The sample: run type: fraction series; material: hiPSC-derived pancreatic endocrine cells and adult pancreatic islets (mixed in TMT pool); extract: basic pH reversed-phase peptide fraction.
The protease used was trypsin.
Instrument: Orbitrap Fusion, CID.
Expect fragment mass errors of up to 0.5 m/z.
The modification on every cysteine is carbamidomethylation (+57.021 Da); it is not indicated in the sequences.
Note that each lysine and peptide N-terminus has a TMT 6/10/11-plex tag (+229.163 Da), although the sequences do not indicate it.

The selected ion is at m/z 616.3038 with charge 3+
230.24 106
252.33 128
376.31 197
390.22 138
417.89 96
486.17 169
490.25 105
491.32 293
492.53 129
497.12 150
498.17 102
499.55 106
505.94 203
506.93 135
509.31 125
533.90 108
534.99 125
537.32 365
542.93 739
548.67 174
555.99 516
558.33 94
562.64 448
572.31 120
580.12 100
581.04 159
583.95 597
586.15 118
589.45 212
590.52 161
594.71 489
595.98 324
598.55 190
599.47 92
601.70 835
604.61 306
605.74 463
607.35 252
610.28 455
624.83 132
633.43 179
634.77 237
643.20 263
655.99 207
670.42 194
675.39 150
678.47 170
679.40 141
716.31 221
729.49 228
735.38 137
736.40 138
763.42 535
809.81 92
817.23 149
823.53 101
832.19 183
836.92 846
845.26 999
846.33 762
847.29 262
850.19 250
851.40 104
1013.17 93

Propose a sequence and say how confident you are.
CFPESYTTEATRR (confidence 99%)

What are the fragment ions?
y4²⁺ 252.33; b1 390.22; y7²⁺ 417.89; y8²⁺ 499.55; a2 509.31; b2 537.32; y9²⁺ 542.93; y10²⁺ 607.35; p-H2O³⁺ 610.28; y11²⁺ 655.99; y12²⁺ 729.49; b4 763.42; b12²⁺ 836.92

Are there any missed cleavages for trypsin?
missed=1; after R12.

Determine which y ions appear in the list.
y4, y7, y8, y9, y10, y11 and y12.

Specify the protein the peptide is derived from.
Bleomycin hydrolase (BLMH, Q13867), residues 164 to 176.